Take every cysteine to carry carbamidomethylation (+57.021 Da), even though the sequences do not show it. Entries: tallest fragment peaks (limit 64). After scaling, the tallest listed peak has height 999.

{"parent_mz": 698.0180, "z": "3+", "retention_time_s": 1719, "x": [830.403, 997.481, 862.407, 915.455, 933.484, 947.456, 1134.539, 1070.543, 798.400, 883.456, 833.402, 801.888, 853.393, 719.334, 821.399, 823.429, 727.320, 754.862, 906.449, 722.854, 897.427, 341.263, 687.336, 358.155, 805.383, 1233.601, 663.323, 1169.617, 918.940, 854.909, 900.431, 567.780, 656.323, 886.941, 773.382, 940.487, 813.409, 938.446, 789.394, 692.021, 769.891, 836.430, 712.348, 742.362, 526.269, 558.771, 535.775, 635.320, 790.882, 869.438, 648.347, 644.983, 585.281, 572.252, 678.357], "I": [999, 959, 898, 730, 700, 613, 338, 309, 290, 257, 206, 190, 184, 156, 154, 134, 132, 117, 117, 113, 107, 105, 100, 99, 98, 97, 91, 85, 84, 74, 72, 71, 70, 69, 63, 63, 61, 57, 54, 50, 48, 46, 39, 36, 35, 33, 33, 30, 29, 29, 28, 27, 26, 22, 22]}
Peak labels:
ion	m/z
y6	712.35
y8 +ST	900.43
y9 +P	997.48
y10 +H	1134.54
y10++	567.78
y11 +V	1233.60
y13++ +GM[+15.9949]	719.33
y14++ +A	754.86
y15++ +T	805.38
y17++ +GG	862.41
y18++ +I	918.94
y19++ +G	947.46
y6-CH4SO	648.35
y8-CH4SO	836.43
y9-CH4SO	933.48
y10-CH4SO	1070.54
y10-CH4SO++	535.78
y10-H2O++	558.77
y11-CH4SO	1169.62
y13-CH4SO++	687.34
y14-CH4SO++	722.85
y15-CH4SO++	773.38
y17-CH4SO++	830.40
y17-H2O++	853.39
y18-CH4SO++	886.94
y19-CH4SO++	915.46
y19-H2O++	938.45
b11-H2O	940.49
precursor-H2O+++	692.02
Suggested sequence: VVGIGGTAGM[+15.9949]VHPSTGYM[+15.9949]VAR (very high)
Mods: oxidation on M10 and oxidation on M18
Formula: C89H146N26O28S2
Precursor error: +3.8 ppm
Explained intensity: 75%
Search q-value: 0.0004
Residues whose order the peaks leave open: G9-M10, S14-T15, G16-R21

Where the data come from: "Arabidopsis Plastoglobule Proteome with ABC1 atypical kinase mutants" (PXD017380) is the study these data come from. The specimen is from Arabidopsis thaliana. Sample conditions: strain: Col-0; time: 2.5 weeks growth; medium: soil, 16 hour photoperiod. Proteins were cut into peptides with trypsin. MS used: Q Exactive.